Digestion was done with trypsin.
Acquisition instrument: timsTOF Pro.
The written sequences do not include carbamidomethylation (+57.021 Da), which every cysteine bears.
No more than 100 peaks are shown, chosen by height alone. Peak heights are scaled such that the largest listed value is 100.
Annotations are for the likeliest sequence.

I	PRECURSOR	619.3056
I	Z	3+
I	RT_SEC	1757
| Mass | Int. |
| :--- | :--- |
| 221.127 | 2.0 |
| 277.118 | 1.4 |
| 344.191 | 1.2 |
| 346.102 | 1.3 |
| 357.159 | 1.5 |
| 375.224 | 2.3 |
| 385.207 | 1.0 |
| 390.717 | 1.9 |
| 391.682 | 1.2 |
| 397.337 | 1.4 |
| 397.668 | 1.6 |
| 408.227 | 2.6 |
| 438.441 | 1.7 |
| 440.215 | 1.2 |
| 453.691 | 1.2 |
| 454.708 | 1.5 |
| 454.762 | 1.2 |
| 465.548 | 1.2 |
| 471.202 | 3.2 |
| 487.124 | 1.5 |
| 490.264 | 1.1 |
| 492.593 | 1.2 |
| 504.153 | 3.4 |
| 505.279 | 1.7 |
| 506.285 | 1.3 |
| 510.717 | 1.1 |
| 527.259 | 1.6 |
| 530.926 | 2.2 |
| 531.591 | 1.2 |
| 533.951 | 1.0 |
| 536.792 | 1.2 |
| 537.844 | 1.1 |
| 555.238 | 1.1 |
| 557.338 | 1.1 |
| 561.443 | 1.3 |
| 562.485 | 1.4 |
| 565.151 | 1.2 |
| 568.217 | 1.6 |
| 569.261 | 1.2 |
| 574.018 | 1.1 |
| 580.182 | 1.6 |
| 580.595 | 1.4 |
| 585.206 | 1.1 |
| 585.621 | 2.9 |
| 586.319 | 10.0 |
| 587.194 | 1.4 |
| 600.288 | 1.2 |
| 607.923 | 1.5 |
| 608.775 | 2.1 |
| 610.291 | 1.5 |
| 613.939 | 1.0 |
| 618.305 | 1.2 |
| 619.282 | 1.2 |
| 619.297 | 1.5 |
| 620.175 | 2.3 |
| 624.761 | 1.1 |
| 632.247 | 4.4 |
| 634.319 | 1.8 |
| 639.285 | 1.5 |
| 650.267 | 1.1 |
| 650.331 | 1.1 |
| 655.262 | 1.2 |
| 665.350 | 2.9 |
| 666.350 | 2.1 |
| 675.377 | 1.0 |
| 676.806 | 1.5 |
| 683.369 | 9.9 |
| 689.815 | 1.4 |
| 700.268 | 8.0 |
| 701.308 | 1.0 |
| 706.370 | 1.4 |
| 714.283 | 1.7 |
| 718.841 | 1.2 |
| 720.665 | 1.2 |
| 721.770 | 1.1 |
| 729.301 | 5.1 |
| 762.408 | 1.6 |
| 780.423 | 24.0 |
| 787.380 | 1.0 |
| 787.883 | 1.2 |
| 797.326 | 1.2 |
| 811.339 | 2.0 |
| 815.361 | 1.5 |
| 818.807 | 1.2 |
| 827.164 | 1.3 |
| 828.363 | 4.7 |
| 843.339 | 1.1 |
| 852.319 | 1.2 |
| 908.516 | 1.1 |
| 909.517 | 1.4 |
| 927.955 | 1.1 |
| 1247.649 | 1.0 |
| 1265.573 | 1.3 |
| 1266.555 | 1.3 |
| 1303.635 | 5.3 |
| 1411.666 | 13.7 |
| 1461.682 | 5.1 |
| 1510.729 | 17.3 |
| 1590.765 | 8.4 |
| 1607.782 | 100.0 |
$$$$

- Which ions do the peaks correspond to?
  [(221.127, "a2"), (357.159, "int. PVC"), (375.224, "y3"), (390.717, "y7(2+)"), (440.215, "int. PNVE"), (454.762, "y8(2+)"), (471.202, "int. PVCN"), (504.153, "int. CNND"), (505.279, "int. PPPNV"), (585.621, "y15(3+)"), (586.319, "y5"), (634.319, "int. PPPNVE"), (665.350, "y6-18"), (666.350, "y6-18 iso1"), (683.369, "y6"), (700.268, "int. PVCNND"), (701.308, "b6-18"), (762.408, "y7-18"), (780.423, "y7"), (815.361, "b7-18"), (908.516, "y8"), (1411.666, "y12"), (1510.729, "y13"), (1590.765, "y14-17"), (1607.782, "y14")]

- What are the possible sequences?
  1. TFPVCNNDKPPPNVEK: 99%